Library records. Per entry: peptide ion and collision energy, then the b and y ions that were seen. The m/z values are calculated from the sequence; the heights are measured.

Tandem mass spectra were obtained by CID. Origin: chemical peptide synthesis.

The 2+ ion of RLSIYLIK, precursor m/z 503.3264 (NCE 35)
<pre>
746.4559:100.0% b6
859.5400:83.5% b7
633.3719:56.8% b5
260.1969:18.2% y2
470.3085:12.1% b4
147.1128:9.8% y1
373.7316:9.4% b6^2
849.5444:4.5% y7
536.3442:4.3% y4
736.4603:2.8% y6
357.2245:1.0% b3
270.1924:0.9% b2
430.2737:0.8% b7^2
649.4283:0.7% y5
368.7338:0.7% y6^2
425.2758:0.4% y7^2
235.6579:0.1% b4^2
325.2178:0.1% y5^2
268.6758:0.1% y4^2
</pre>

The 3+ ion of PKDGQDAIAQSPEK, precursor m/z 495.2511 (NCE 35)
<pre>
659.3359:100.0% y6
413.2087:28.3% b8^2
588.2988:28.0% y5
772.4199:28.0% y7
712.3260:22.4% b7
356.6667:18.0% b7^2
460.2402:17.5% y4
386.7136:16.3% y7^2
321.1481:12.7% b6^2
330.1716:11.6% y6^2
825.4101:9.3% b8
448.7273:8.1% b9^2
641.2889:6.1% b6
669.3203:5.9% b13^2
526.2620:5.7% b5
843.4570:5.3% y8
373.2082:5.2% y3
512.7565:4.3% b10^2
226.1550:2.8% b2
294.6530:2.5% y5^2
693.8466:2.0% y13^2
422.2322:1.9% y8^2
187.1077:1.6% y3^2
556.2725:1.4% b11^2
341.1819:1.4% b3
896.4472:1.3% b9
629.7991:1.3% y12^2
479.7456:1.3% y9^2
398.2034:1.2% b4
276.1554:1.0% y2
572.2856:1.0% y11^2
263.6346:0.5% b5^2
958.4840:0.4% y9
147.1128:0.3% y1
1024.5059:0.2% b10
171.0946:0.1% b3^2
1086.5426:0.1% y10
</pre>

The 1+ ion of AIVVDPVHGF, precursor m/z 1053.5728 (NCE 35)
<pre>
556.2878:100.0% y5
831.4723:90.5% b8
888.4938:55.7% b9
360.1666:29.0% y3
671.3148:26.9% y6
770.3832:19.1% y7
694.4134:16.2% b7
869.4516:13.4% y8
595.3450:7.3% b6
498.2922:4.3% b5
459.2350:2.2% y4
383.2653:1.5% b4
982.5356:1.4% y9
</pre>

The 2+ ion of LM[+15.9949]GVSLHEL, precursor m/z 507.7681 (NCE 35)
<pre>
754.3916:100.0% b7
754.4094:100.0% y7
598.3195:40.0% y5
442.2207:32.4% b8^2
451.2260:25.9% y8^2
261.1267:24.8% b2
261.1445:24.8% y2
417.2166:15.5% b4
398.2034:12.0% y3
318.1482:7.9% b3
901.4448:5.9% y8
697.3879:5.1% y6
377.6995:4.2% b7^2
377.7083:4.2% y7^2
617.3327:2.5% b6
511.2875:2.2% y4
883.4342:1.7% b8
256.1474:0.5% y4^2
349.1976:0.3% y6^2
299.6634:0.2% y5^2
</pre>

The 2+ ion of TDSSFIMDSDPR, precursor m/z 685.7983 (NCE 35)
<pre>
272.1717:100.0% y2
720.2981:48.5% y6
589.2576:28.5% y5
833.3822:27.1% y7
1099.4248:25.8% b10
651.2985:23.9% b6
538.2144:13.1% b5
474.2307:9.7% y4
387.1987:9.1% y3
782.3389:7.2% b7
534.2449:6.9% y9^2
577.7610:6.6% y10^2
980.4506:6.0% y8
635.2744:6.0% y11^2
897.3658:4.8% b8
304.1139:4.4% b3
217.0819:4.1% b2
984.3979:3.3% b9
1154.5146:3.1% y10
1067.4827:2.5% y9
391.1460:2.5% b4
417.1947:2.0% y7^2
490.7289:0.8% y8^2
1196.4775:0.5% b11
1269.5416:0.1% y11
</pre>

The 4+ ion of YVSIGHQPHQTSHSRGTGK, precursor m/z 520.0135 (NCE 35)
<pre>
605.6384:100.0% y17^3
538.9330:12.8% y15^3
263.1390:6.3% b2
576.6277:5.1% y16^3
646.8264:5.0% y12^2
807.8958:2.1% y15^2
350.1711:1.3% b3
431.5533:1.1% y12^3
644.3137:0.9% b18^3
463.2551:0.8% b4
510.2565:0.8% b9^2
465.7412:0.8% y9^2
710.8557:0.7% y13^2
529.7705:0.5% y10^2
779.3851:0.4% y14^2
598.3000:0.3% y11^2
785.3940:0.3% b7
173.4397:0.2% y5^3
657.3355:0.2% b6
829.4275:0.2% y8
305.1819:0.2% y3
416.8755:0.2% b11^3
742.3954:0.2% y7
474.2395:0.2% y13^3
624.8096:0.1% b11^2
362.2034:0.1% y4
625.3066:0.1% b17^3
303.1719:0.1% y6^2
371.7014:0.1% y7^2
574.2858:0.1% b10^2
930.4752:0.1% y9
340.5068:0.1% b9^3
415.2174:0.1% y8^2
353.5161:0.1% y10^3
248.1367:0.1% y7^3
204.1343:0.1% y2
864.4379:0.1% y16^2
147.1128:0.1% y1
668.3256:0.1% b12^2
1019.5057:0.1% b9
519.9258:0.1% y14^3
520.2766:0.1% b5
780.3711:0.1% b14^2
1058.5337:0.1% y10
181.6053:0.1% y4^2
</pre>

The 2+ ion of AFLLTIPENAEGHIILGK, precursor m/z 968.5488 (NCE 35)
<pre>
1277.6848:100.0% y12
1390.7689:6.7% y13
1491.8165:5.2% y14
639.3461:4.4% y12^2
1619.8792:4.2% b15
802.9540:3.7% y15^2
937.5466:3.7% y9
737.4669:3.1% y7
659.4127:3.1% b6
546.3286:3.0% b5
1506.7952:2.9% b14
1051.5895:2.2% y10
332.1969:2.2% b3
746.4119:2.2% y14^2
859.4960:2.1% y16^2
1732.9633:2.1% b16
445.2809:1.8% b4
866.5094:1.8% y8
680.4454:1.7% y6
695.8881:1.6% y13^2
430.3024:1.6% y4
317.2183:1.1% y3
543.3865:1.0% y5
1180.6321:1.0% y11
1393.7111:1.0% b13
1604.9006:0.7% y15
1070.5880:0.7% b10
756.4655:0.6% b7
895.4960:0.6% b17^2
810.4432:0.5% b15^2
1256.6521:0.5% b12
1789.9847:0.3% b17
697.3591:0.3% b13^2
1199.6306:0.3% b11
469.2769:0.2% y9^2
1717.9847:0.2% y16
526.2984:0.1% y10^2
999.5510:0.1% b9
885.5081:0.1% b8
</pre>